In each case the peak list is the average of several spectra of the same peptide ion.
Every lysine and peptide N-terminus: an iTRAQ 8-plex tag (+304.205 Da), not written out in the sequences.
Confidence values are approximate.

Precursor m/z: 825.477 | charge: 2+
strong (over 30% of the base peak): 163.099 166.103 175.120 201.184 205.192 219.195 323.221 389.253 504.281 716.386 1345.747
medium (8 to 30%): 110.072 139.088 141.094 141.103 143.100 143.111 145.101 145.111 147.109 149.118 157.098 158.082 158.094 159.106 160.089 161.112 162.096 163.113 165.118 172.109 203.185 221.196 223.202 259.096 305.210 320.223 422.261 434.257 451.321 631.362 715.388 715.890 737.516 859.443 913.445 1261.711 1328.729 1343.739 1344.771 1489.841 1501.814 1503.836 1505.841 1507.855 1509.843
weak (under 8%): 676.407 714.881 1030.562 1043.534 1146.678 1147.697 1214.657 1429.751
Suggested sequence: KFFDDLTR
Confidence: 99%
Monoisotopic mass: 1648.9398 Da | Intensity explained: 21% | Bond coverage: 4 of 7 | Species: Escherichia coli | Stretches of unproven order: F2-D4, L6-T7
Marked peaks: y1+ (175.120), y3+ (389.253), y4+ (504.281), y7+ (913.445), b1+ (737.516), b4+ (1146.678), b5+ (1261.711), b5++ (631.362), y1-NH3+ (158.094), intact tag (305.210), b4+ M+1 (1147.697)

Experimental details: In terms of species, the sample is from Escherichia coli. Method used for fragmentation: HCD.